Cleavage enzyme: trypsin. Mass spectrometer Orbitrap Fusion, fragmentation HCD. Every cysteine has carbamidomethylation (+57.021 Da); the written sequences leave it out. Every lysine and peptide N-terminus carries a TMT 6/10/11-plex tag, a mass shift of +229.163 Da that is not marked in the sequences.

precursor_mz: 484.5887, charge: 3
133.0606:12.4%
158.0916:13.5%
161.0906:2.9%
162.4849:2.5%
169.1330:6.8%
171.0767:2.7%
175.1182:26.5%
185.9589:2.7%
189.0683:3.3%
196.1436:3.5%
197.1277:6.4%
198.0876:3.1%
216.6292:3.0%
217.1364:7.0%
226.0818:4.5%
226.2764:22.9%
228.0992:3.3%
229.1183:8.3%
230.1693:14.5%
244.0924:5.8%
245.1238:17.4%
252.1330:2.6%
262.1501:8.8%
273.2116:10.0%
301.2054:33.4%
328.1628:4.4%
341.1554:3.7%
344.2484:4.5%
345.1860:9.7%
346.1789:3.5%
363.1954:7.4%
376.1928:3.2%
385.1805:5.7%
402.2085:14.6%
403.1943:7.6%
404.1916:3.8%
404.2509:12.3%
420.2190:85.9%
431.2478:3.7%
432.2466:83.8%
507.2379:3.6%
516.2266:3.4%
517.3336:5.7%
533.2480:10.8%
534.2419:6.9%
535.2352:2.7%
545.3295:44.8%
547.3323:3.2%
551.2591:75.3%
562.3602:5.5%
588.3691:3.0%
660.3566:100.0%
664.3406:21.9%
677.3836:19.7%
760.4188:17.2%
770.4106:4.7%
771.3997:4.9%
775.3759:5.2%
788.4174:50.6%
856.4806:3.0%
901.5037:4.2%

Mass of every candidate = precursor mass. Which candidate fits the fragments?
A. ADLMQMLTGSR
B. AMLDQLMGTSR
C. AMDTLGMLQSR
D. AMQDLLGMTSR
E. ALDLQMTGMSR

The answer is B, AMLDQLMGTSR. Matches among the b and y ions: 7 for A, 12 for B, 5 for C, 9 for D and 5 for E.

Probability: 99%
Identified fragments:
y1+: 175.1182
y2+: 262.1501
y3+: 363.1954
y4+: 420.2190
y5+: 551.2591
y6+: 664.3406
b1+: 301.2054
b2+: 432.2466
b3+: 545.3295
b4+: 660.3566
b5+: 788.4174
b6+: 901.5037
y1-NH3+: 158.0916
y2-NH3+: 245.1238
y3-H2O+: 345.1860
y4-H2O+: 402.2085
y4-NH3+: 403.1943
y5-H2O+: 533.2480
y7-NH3+: 775.3759
b5-H2O+: 770.4106
a1+: 273.2116
a2+: 404.2509
a3+: 517.3336
a5+: 760.4188
int. MG: 189.0683
int. LD: 229.1183
int. DQ: 244.0924
tag ion: 230.1693